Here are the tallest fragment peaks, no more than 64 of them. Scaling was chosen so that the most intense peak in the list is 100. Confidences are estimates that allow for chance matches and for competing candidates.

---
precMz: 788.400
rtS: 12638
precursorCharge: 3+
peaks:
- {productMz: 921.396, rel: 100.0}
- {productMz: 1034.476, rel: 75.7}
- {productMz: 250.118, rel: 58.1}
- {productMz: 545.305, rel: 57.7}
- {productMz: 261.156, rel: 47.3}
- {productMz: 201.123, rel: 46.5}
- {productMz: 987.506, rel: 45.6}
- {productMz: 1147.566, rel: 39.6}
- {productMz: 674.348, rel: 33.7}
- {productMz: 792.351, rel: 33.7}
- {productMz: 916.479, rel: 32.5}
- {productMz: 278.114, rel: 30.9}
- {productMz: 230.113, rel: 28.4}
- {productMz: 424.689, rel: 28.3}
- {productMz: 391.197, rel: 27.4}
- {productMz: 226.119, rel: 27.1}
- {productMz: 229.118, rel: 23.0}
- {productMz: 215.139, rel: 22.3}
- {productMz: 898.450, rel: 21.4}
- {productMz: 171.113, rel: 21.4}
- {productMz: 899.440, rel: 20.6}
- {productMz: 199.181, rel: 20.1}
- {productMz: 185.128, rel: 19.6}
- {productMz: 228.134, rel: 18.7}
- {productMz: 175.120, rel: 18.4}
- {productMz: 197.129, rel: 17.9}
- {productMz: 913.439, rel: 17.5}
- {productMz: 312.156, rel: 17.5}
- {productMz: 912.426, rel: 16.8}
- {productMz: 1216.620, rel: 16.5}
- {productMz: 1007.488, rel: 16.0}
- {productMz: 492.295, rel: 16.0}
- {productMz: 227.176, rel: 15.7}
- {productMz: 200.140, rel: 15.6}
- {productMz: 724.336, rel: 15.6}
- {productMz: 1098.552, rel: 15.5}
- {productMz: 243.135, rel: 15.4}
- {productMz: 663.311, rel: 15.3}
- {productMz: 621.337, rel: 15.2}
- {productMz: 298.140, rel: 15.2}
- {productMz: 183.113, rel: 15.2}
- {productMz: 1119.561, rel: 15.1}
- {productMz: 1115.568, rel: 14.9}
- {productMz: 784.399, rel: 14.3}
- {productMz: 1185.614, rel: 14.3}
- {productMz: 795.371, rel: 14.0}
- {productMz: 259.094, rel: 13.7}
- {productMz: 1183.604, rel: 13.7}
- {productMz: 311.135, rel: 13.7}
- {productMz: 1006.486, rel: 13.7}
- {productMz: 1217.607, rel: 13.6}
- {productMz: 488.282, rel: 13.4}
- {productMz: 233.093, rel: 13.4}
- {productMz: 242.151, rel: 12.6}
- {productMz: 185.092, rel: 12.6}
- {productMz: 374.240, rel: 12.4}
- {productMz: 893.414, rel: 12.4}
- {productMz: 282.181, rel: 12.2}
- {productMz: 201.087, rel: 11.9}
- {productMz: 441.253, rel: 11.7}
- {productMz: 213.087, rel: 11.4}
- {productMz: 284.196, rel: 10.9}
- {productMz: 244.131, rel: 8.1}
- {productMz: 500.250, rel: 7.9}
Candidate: ERDVYEELLTQAEIQ[Deamidated]GNINK (98%)
Modified residues: deamidation on Q15; Chemical formula: C101H163N27O38; Matched intensity: 55%; Bond coverage: 14 of 19; Protein's organism: Homo sapiens; Order not fixed by the main ion series: E1-V4, E13-I14, N19-K20
Fragment ions:
LT-H2O internal	197.129
LL-CO internal	199.181
NI-CO internal	200.140
AE internal	201.087
LT internal	215.139
LL internal	227.176
NI internal	228.134
TQ internal	230.113
EL internal	243.135
y2-NH3	244.131
EE internal	259.094
y2	261.156
y3	374.240
y4	488.282
b4	500.250
y5	545.305
b5	663.311
y6	674.348
b6	792.351
y8-NH3	899.440
y8	916.479
b7	921.396
y9	987.506
a8	1006.486
a8 iso1	1007.488
b8	1034.476
y10-NH3	1098.552
y10	1115.568
b9	1147.566
y11	1216.620

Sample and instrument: The sample under study is from Homo sapiens. Proteolysis was carried out with trypsin. Ions fragmented via HCD.